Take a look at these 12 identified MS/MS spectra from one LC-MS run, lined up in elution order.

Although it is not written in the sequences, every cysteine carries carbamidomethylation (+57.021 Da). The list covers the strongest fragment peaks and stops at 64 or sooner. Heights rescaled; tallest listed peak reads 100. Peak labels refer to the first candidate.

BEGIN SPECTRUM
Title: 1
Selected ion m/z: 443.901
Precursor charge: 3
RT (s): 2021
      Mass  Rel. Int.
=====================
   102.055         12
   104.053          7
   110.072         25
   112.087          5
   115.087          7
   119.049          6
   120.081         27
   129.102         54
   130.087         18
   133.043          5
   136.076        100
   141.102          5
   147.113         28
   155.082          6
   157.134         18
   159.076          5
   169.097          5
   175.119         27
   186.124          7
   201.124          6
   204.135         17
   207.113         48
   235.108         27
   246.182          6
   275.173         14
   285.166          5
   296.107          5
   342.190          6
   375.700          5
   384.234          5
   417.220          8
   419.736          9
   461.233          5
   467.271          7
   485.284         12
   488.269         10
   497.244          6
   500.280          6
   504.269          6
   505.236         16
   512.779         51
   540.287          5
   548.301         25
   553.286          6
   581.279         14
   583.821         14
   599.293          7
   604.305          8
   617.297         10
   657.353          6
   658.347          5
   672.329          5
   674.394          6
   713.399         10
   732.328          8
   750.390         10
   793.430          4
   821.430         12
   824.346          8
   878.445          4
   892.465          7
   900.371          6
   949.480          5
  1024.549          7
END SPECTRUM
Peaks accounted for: y1+ = 175.119, y3+ = 417.220, y5+ = 617.297, y6+ = 732.328, b2+ = 285.166, b3+ = 384.234, b4+ = 485.284, b6+ = 713.399, y5-H2O+ = 599.293, b4-H2O+ = 467.271, imm. E = 102.055, imm. R-NH3 = 112.087
Putative peptide: RQVTLDEANQR, 90%

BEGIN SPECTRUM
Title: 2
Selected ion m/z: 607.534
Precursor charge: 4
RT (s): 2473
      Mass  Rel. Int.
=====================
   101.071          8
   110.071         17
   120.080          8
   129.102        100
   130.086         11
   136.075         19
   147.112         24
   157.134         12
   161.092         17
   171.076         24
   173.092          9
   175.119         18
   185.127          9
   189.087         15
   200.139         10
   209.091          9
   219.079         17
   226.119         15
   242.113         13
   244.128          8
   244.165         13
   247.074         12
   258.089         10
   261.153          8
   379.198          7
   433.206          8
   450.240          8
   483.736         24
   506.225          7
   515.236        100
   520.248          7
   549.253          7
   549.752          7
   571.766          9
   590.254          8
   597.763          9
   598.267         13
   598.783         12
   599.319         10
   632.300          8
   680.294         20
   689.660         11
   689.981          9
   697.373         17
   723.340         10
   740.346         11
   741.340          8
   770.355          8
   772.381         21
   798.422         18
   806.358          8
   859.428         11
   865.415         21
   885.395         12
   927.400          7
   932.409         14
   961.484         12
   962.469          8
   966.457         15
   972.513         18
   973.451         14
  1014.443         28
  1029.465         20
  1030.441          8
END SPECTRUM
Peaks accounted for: y1+ = 175.119, y6+ = 697.373, y7+ = 798.422, y8+ = 961.484, y19+++ = 689.660, y20+++ = 723.340, b2+ = 189.087, b2-H2O+ = 171.076, b3-H2O+ = 242.113, b16-H2O++ = 806.358, a2+ = 161.092, imm. Q = 101.071, imm. H = 110.071, imm. Y = 136.075
Putative peptide: TSATGGVDKM[Oxidation]TDASQYTGAHKER, 90%

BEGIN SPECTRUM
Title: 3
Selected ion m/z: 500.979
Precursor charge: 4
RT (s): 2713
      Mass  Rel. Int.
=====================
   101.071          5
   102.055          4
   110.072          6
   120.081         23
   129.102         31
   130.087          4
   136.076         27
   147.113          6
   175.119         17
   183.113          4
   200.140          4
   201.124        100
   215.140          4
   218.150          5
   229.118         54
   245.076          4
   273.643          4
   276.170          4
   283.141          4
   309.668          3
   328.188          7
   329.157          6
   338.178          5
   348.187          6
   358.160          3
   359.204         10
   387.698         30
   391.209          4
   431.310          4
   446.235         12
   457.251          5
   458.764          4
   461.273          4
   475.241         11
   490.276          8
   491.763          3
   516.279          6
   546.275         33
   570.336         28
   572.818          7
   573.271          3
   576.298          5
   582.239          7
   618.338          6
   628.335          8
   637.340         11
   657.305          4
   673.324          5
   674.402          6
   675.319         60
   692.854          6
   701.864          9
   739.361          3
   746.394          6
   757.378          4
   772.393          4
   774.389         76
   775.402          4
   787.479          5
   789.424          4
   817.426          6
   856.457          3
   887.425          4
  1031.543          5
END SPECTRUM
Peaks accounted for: y1+ = 147.113, y3+ = 348.187, y4+ = 461.273, y5+ = 576.298, y6+ = 739.361, b12++ = 582.239, y1-H2O+ = 129.102, y1-NH3+ = 130.087, imm. E = 102.055, imm. H = 110.072, imm. Y = 136.076
Putative peptide: GIHGEHSDSEGGVYDISNK, 90%

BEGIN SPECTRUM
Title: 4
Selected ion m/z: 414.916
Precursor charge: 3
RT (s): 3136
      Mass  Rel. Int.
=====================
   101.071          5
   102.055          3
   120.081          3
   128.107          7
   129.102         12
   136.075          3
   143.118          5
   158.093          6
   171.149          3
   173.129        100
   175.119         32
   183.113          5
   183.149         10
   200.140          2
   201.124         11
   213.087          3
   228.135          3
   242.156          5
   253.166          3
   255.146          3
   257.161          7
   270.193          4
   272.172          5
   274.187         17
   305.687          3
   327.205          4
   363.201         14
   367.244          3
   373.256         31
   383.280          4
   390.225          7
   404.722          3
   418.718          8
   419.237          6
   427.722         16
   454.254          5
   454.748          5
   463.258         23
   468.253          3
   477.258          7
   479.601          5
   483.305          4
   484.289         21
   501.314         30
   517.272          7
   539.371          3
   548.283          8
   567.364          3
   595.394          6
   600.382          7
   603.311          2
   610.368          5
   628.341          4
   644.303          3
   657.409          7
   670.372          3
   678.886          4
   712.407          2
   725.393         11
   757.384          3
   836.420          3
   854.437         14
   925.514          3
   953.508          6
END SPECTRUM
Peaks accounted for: y1+ = 175.119, y2+ = 272.172, y3+ = 419.237, y4+ = 548.283, b2+ = 270.193, b3+ = 383.280, b5+ = 567.364, y1-NH3+ = 158.093, y2-NH3+ = 255.146, b2-NH3+ = 253.166, a5+ = 539.371, imm. E = 102.055, imm. F = 120.081
Putative peptide: IRIPSKEFPR, 90%
Likely interfering peptide: SIPIRKDDEVQVVR, charge 4, m/z 414.24; its peaks: b2+ = 201.124, y2+ = 274.187, y3+ = 373.256, y4+ = 501.314, y5+ = 600.382, b8+ = 925.514

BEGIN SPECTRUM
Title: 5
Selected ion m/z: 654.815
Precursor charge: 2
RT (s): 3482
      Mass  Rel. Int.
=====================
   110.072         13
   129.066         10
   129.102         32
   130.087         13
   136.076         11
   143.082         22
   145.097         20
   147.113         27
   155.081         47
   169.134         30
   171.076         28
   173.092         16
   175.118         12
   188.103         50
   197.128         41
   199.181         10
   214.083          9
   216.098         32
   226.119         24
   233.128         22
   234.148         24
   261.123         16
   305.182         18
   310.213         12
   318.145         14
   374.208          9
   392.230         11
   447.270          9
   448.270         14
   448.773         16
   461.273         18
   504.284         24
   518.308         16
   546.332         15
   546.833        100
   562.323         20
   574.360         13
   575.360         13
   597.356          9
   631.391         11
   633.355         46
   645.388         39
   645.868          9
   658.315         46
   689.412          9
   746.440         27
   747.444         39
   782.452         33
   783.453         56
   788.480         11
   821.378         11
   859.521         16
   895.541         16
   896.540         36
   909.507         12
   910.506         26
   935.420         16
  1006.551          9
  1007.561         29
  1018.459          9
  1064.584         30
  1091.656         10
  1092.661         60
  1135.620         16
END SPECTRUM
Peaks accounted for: y1+ = 175.118, y5+ = 658.315, y6+ = 821.378, y7+ = 935.420, b3+ = 374.208, y8-CH4SO+ = 1018.459, b3-CH4SO+ = 310.213, a2+ = 199.181, imm. Y = 136.076
Putative peptide: LLM[Oxidation]NYPEEQR, 90%
Likely interfering peptide: ATAGPYIASQTVK, charge 2, m/z 653.85; its peaks: y1+ = 147.113, b2+ = 173.092, y5+ = 562.323, y6+ = 633.355, y7+ = 746.440, y8+ = 909.507, y9+ = 1006.551

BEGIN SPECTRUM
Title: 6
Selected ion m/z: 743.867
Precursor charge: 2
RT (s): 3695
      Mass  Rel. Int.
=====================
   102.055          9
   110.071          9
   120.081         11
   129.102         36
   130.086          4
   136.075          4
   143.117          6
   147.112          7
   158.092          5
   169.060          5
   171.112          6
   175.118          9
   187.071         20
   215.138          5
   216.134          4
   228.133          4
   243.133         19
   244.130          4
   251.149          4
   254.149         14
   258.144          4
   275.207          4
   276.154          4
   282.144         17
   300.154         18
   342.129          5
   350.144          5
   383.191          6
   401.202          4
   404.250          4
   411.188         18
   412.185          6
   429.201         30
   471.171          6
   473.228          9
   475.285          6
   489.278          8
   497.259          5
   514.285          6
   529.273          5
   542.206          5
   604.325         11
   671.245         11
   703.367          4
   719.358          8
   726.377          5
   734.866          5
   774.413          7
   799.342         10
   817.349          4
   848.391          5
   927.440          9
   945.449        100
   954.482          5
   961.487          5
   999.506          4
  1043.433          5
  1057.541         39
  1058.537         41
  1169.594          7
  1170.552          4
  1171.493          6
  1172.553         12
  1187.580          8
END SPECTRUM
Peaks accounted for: y1+ = 147.112, y2+ = 275.207, y3+ = 404.250, y4+ = 475.285, y5+ = 604.325, y6+ = 719.358, y7+ = 848.391, y8+ = 945.449, y8++ = 473.228, y9+ = 1058.537, y10+ = 1187.580, b2+ = 187.071, b3+ = 300.154, b4+ = 429.201, y1-H2O+ = 129.102, y1-NH3+ = 130.086, y8-H2O+ = 927.440, y10-NH3+ = 1170.552, b2-H2O+ = 169.060, b3-H2O+ = 282.144, b4-H2O+ = 411.188, a1+ = 102.055, a4+ = 401.202, precursor-H2O++ = 734.866, int(GL-CO) = 143.117, int(GL) = 171.112, int(LE-CO) = 215.138, int(LE) = 243.133, int(EK) = 258.144, int(PED) = 342.129, int(PEDE) = 471.171, int(PEDEA) = 542.206
Putative peptide: EGLELPEDEAEKK, 99%

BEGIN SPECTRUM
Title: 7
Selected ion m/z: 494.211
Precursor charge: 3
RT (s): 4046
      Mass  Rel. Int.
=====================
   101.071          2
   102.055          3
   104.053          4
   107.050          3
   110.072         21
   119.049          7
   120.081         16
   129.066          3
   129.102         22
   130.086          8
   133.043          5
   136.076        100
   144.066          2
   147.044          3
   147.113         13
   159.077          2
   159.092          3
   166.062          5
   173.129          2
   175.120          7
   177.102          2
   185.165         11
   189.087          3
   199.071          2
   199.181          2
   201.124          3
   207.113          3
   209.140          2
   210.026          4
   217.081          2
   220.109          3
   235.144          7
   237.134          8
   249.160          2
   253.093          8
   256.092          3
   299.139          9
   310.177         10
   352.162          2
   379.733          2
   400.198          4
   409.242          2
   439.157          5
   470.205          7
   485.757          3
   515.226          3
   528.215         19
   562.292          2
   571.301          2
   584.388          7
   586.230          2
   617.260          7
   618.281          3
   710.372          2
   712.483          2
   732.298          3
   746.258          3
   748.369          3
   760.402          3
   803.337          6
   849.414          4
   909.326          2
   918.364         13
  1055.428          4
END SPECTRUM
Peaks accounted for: y1+ = 147.113, y2+ = 310.177, y3+ = 470.205, y5+ = 732.298, y6+ = 803.337, y7+ = 918.364, y8+ = 1055.428, y8++ = 528.215, b9++ = 586.230, y1-H2O+ = 129.102, y1-NH3+ = 130.086, a2+ = 299.139, int(VH-CO) = 209.140, int(VH) = 237.134, int(HD) = 253.093, int(VHD) = 352.162, int(YVH) = 400.198, int(HDAD) = 439.157, int(YVHD) = 515.226, imm. H = 110.072, imm. F = 120.081, imm. C(cam) = 133.043, imm. Y = 136.076
Putative peptide: YYVHDADFCYK, 99%

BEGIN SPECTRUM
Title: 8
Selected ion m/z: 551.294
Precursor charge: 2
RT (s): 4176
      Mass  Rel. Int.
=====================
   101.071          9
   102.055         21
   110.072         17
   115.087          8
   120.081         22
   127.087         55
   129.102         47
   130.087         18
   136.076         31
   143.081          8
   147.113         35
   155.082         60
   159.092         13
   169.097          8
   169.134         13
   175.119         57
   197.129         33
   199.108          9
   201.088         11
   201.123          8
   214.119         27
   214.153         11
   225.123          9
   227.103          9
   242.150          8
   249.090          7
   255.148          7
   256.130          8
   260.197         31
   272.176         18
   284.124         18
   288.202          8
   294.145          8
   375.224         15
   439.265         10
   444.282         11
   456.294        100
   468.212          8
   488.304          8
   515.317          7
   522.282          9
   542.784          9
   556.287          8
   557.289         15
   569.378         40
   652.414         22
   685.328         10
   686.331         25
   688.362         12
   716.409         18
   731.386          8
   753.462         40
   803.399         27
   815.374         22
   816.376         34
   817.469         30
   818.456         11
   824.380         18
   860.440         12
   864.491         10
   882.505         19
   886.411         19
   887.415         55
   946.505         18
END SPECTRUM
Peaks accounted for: y1+ = 147.113, y2+ = 260.197, y3+ = 375.224, y4+ = 488.304, y6+ = 731.386, y7+ = 860.440, b2+ = 242.150, y1-H2O+ = 129.102, y1-NH3+ = 130.087, b2-NH3+ = 225.123, b4-NH3+ = 468.212, b7-H2O+ = 824.380, a1+ = 101.071, a2+ = 214.153, precursor-NH3++ = 542.784, imm. E = 102.055
Putative peptide: QLENEIDLK, 95%
Likely interfering peptide: GPETM[Oxidation]IPAIR, charge 2, m/z 550.79; its peaks: b2+ = 155.082, y1+ = 175.119, b3+ = 284.124, y2+ = 288.202, y4+ = 456.294, y5+ = 569.378, y6+ = 716.409, y8+ = 946.505

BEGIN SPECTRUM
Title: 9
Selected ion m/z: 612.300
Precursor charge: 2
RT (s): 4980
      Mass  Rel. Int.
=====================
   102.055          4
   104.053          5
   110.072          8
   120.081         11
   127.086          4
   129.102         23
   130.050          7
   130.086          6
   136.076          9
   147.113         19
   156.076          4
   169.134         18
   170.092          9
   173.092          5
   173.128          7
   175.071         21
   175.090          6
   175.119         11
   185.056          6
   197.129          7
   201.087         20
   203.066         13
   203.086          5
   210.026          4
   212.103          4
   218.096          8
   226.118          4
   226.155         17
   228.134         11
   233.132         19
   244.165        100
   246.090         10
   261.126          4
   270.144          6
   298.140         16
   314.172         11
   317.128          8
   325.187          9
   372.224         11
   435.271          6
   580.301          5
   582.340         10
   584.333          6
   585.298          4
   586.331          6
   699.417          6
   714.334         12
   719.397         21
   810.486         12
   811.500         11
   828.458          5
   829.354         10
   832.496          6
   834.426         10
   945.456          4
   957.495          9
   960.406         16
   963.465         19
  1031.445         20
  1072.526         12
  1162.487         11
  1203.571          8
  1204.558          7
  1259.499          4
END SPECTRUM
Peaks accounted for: y1+ = 175.119, y3+ = 435.271, y4+ = 582.340, y5+ = 719.397, y6+ = 834.426, y7+ = 963.465, b2+ = 261.126, y7-H2O+ = 945.456, b2-CH4SO+ = 197.129, a2+ = 233.132, precursor-CH4SO++ = 580.301, imm. E = 102.055, imm. M = 104.053, imm. H = 110.072, imm. F = 120.081
Putative peptide: M[Oxidation]IEDHFLFR, 99%
Likely interfering peptide: DSLNMAMDEEIARDPK, charge 3, m/z 612.28; its peaks: y1+ = 147.113, b2+ = 203.066, y2+ = 244.165, y5+ = 586.331, y6+ = 699.417, y7+ = 828.458, y8+ = 957.495, y9+ = 1072.526, y10+ = 1203.571

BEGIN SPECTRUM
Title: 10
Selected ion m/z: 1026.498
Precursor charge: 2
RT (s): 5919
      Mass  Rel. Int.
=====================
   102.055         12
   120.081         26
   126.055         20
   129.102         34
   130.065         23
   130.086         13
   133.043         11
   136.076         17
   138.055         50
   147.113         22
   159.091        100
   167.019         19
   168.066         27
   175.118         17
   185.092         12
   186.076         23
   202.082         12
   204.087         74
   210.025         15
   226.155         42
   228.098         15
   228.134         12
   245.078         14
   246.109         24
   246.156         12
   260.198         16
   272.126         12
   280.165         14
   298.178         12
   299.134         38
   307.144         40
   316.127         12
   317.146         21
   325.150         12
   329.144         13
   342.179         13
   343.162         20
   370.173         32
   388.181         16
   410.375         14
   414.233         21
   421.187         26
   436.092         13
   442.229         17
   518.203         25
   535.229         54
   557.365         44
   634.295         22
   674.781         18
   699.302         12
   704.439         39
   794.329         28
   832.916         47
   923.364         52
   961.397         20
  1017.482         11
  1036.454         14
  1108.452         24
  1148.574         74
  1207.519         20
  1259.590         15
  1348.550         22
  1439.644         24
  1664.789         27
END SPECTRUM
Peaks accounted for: y1+ = 147.113, y2+ = 260.198, y5+ = 557.365, y6+ = 704.439, y12+ = 1439.644, y14+ = 1664.789, y14++ = 832.916, b3+ = 246.109, b4+ = 317.146, b5+ = 388.181, b13+ = 1348.550, b13++ = 674.781, y1-H2O+ = 129.102, y1-NH3+ = 130.086, b3-H2O+ = 228.098, b4-H2O+ = 299.134, b5-H2O+ = 370.173, precursor-H2O++ = 1017.482, int(PSL-H2O) = 280.165, int(PSL) = 298.178, imm. E = 102.055, imm. F = 120.081
Putative peptide: SGTAAPKFDDENDFPSLIK, 90%
Likely interfering peptide: VGDGICDCCDGTDEWEGNIECVNNCK, charge 3, m/z 1026.06; its peaks: b3+ = 272.126, y2+ = 307.144, b4+ = 329.144, y3+ = 421.187, b5+ = 442.229, y4+ = 535.229, y5+ = 634.295, y6+ = 794.329, y7+ = 923.364, y8+ = 1036.454, y10+ = 1207.519

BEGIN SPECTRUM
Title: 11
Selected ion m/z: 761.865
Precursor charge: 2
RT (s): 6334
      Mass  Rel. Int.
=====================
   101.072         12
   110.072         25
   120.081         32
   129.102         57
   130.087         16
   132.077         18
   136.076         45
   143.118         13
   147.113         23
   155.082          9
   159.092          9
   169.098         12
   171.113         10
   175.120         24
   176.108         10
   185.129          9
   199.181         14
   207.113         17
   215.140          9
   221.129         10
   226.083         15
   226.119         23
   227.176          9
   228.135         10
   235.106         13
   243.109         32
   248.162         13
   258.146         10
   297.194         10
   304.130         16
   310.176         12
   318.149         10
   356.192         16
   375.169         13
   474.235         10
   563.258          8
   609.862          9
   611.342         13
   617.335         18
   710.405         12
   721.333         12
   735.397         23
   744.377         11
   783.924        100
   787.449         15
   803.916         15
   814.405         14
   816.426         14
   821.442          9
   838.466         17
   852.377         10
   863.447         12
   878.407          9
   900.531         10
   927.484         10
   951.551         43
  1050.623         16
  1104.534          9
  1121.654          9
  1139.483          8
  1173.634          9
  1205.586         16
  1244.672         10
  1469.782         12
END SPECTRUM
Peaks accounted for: y1+ = 175.120, y4+ = 563.258, y9+ = 1104.534, y10+ = 1205.586, b3+ = 318.149, imm. Q = 101.072
Putative peptide: M[Oxidation]GLTEIEAVQEMR, 90%

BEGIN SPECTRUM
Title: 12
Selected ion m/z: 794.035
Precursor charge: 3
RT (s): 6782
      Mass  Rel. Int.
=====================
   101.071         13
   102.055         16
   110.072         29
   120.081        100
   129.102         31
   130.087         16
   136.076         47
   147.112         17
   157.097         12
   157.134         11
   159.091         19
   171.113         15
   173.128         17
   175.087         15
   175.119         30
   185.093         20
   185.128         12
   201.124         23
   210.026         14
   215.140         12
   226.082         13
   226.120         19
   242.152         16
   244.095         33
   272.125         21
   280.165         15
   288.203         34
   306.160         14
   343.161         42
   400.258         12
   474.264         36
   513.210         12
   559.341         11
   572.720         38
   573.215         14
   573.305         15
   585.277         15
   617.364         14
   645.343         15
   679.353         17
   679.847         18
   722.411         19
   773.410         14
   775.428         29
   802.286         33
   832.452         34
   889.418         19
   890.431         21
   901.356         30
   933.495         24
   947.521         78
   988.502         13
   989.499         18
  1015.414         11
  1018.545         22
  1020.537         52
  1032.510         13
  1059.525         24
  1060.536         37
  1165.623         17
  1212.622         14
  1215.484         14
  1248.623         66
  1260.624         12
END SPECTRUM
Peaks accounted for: y1+ = 147.112, y5+ = 559.341, y6+ = 722.411, y8+ = 947.521, y8++ = 474.264, y9+ = 1018.545, y10+ = 1165.623, b4+ = 513.210, b6+ = 802.286, b7+ = 901.356, b8+ = 1015.414, b9++ = 572.720, b10+ = 1215.484, y1-H2O+ = 129.102, y1-NH3+ = 130.087, y7-H2O+ = 832.452, int(EVN) = 343.161, int(PQYLA) = 573.305, imm. Q = 101.071, imm. E = 102.055, imm. H = 110.072, imm. F = 120.081, imm. Y = 136.076
Putative peptide: HM[Oxidation]DICEVNEAFAPQYLAVEK, 99%

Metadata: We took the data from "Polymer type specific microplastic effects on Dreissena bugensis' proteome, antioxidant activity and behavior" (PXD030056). Species of origin: Dreissena rostriformis bugensis. Digestive gland lysed in urea/thiourea/CHAPS buffer, sonicated, reduced, alkylated and trypsin-digested in solution; nano-LC on PepMap C18 (50 cm) with 170 min gradient; Q Exactive HF-X data-dependent acquisition, top 15. The digestion used trypsin. Mass spectrometer used: Q Exactive HF-X.